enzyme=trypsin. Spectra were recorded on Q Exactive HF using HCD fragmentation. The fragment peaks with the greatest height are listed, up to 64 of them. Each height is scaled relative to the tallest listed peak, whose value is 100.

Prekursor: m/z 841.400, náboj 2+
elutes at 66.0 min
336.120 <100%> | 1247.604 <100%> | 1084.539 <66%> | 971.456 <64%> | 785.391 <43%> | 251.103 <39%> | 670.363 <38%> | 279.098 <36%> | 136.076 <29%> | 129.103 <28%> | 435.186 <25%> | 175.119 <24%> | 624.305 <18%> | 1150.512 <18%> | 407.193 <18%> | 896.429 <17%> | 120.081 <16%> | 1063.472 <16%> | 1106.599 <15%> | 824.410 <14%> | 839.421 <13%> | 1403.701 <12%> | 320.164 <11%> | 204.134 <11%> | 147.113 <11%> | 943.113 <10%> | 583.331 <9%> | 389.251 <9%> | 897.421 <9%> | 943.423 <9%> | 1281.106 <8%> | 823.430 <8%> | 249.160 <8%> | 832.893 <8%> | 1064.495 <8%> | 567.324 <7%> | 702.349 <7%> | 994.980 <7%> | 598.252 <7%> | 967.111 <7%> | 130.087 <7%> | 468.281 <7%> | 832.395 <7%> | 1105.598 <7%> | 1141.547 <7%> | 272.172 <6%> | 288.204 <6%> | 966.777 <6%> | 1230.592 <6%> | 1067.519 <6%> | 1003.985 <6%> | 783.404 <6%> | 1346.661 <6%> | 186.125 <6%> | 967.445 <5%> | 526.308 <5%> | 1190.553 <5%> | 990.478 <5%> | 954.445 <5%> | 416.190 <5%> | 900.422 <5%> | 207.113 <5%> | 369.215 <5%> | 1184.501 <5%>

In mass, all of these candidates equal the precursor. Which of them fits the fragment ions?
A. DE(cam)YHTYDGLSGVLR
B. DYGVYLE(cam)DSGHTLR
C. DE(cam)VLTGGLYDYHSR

B (DYGVYLE(cam)DSGHTLR). Count the b and y ions that match: 2 for A, 18 for B and 1 for C.

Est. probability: 90%
Peak annotations: [(336.120, "b3"), (1247.604, "y10"), (1084.539, "y9"), (971.456, "y8"), (785.391, "y7"), (251.103, "a2"), (670.363, "y6"), (279.098, "b2"), (136.076, "immonium Y"), (435.186, "b4"), (175.119, "y1"), (624.305, "y10^2+"), (407.193, "a4"), (1403.701, "y12"), (320.164, "internal YGV"), (583.331, "y5"), (389.251, "y3"), (832.893, "parent-18^2+ iso1"), (702.349, "y12^2+"), (598.252, "b5"), (832.395, "parent-18^2+"), (288.204, "y2"), (1067.519, "y9-17"), (1346.661, "y11"), (526.308, "y4")]